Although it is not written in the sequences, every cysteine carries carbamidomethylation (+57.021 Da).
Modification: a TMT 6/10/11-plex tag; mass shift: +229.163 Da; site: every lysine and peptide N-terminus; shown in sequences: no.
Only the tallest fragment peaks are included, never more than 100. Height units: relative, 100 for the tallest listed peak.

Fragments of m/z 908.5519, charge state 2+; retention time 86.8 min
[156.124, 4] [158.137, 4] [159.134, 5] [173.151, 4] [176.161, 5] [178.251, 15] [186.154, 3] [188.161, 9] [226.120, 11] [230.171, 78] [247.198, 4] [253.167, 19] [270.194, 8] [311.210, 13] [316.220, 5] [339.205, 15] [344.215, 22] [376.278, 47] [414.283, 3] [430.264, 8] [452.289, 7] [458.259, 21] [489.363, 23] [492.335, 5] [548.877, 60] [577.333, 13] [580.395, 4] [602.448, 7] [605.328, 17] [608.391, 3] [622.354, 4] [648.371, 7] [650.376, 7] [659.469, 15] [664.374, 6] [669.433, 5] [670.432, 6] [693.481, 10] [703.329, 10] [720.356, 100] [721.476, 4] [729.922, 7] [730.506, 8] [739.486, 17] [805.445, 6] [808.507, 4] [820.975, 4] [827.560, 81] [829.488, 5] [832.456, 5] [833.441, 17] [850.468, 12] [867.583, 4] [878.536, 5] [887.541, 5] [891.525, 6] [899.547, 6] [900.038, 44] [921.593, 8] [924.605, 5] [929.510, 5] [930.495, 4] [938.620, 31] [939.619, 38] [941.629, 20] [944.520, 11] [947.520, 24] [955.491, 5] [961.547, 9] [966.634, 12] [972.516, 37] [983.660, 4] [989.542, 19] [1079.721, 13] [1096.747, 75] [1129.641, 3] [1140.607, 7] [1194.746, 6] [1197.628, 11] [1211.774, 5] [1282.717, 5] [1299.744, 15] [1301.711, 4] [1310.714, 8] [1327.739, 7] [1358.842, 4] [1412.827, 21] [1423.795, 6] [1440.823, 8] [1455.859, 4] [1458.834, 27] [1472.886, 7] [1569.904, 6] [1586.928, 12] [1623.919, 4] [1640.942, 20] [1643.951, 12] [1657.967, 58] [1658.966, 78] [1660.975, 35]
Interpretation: NNFDLRPAGIIK - firm
Elemental formula: C77[13C]8H140N20[15N]2O21 | Monoisotopic mass: 1815.0772 Da | Precursor mass error: +6.6 ppm | Matched intensity: 60% | Cleavages seen: 11 of 11 | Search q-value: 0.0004 | Organism: Desulfitobacterium hafniense | Order taken from the database: none
Peak labels: int PAG (226.12); intact tag (230.17); int LR (270.19); a(1) (316.22); int PAGI (339.21); b(1) (344.22); y(1) (376.28); y(6)(2+) (414.28); a(2) (430.26); int PAGII (452.29); b(2) (458.26); y(2) (489.36); y(7)(2+) (492.34); y(8)(2+) (548.88); a(3) (577.33); y(3) (602.45); b(3) (605.33); y(4) (659.47); b(10)(2+) (664.37); b(4)-17 (703.33); b(4) (720.36); y(5) (730.51); a(5) (805.45); y(6) (827.56); b(5) (833.44); precursor-18(2+) (899.55); precursor-17(2+) (900.04); a(6) (961.55); y(7)-17 (966.63); b(6)-17 (972.52); y(7) (983.66); b(6) (989.54); y(8)-17 (1079.72); y(8) (1096.75); b(8)-17 (1140.61); y(9)-17 (1194.75); b(9)-17 (1197.63); y(9) (1211.77); a(10) (1299.74); b(10)-17 (1310.71); b(10) (1327.74); y(10) (1358.84); a(11) (1412.83); b(11)-17 (1423.80); b(11) (1440.82); y(11)-17 (1455.86); y(11) (1472.89)

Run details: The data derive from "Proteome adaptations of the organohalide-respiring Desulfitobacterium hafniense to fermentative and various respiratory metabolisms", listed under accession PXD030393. This sample is of Desulfitobacterium hafniense DCB-2 origin. Sample conditions: strain: DCB-2; material: cells; extract: OFF-Gel peptide fraction; fraction: 12. Protease: trypsin. Which instrument and fragmentation? Orbitrap Fusion Lumos and HCD.